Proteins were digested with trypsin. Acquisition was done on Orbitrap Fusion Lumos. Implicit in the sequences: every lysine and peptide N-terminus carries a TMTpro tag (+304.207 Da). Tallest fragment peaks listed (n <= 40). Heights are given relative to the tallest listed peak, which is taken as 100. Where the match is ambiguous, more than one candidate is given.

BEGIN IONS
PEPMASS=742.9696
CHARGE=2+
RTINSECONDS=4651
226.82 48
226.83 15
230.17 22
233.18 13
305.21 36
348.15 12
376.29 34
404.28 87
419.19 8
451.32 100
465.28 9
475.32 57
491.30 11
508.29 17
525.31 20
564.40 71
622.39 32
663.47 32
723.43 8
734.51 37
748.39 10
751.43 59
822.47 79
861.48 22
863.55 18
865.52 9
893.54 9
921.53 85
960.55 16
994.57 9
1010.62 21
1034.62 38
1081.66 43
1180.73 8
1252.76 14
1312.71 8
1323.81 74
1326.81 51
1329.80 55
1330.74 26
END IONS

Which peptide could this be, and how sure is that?
VAFQ(deam)AVIK
Chance of being right: 0.99

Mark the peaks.
451.32 y1; 564.40 y2; 663.47 y3; 734.51 y4; 863.55 y5; 1010.62 y6; 1081.66 y7; 404.28 b1; 475.32 b2; 622.39 b3; 751.43 b4; 822.47 b5; 921.53 b6; 1034.62 b7; 376.29 a1; 723.43 a4; 893.54 a6; 348.15 internal AFQ(deam); 419.19 internal AFQ(deam)A; 305.21 tag ion

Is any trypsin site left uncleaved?
Missed cleavages: none.